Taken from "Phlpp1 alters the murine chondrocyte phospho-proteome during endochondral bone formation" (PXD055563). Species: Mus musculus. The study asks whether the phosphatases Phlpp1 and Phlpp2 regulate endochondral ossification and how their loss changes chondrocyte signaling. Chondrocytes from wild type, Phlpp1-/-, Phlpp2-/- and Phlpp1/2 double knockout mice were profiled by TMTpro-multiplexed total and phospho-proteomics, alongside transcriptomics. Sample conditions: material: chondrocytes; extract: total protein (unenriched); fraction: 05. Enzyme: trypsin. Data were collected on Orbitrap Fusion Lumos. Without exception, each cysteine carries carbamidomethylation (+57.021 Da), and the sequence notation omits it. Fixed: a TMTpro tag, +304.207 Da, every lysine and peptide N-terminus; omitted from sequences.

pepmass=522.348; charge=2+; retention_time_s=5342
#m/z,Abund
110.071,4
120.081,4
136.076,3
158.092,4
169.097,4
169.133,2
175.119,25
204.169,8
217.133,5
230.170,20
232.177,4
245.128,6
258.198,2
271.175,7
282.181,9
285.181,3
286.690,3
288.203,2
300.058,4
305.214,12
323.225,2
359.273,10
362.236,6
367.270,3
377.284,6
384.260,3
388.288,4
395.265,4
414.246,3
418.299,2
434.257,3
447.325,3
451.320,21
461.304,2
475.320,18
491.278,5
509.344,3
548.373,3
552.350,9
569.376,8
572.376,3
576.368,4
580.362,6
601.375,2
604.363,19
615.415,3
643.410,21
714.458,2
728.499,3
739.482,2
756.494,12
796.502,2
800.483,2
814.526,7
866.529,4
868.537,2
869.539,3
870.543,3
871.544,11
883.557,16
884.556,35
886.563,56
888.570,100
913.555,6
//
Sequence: GLPALLR
Conf.: high, 85%
Close rivals: GIPALLR, very low, 15%
The sequence fits with Ile and with Leu.
Modified residues: only the fixed ones
Cleavages seen: 6 of 6
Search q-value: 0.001
Neutral mass: 1042.681 Da
Matched peaks under the best match:
y1-NH3+	158.092
y1+	175.119
y2-NH3+	271.175
LPA internal	282.181
y2+	288.203
whole tag	305.214
b1+	362.236
y3-NH3+	384.260
LPAL internal	395.265
a2+	447.325
b2+	475.320
y5-NH3+	552.350
y5+	569.376
b3+	572.376
a4+	615.415
b4+	643.410
a5+	728.499
b5+	756.494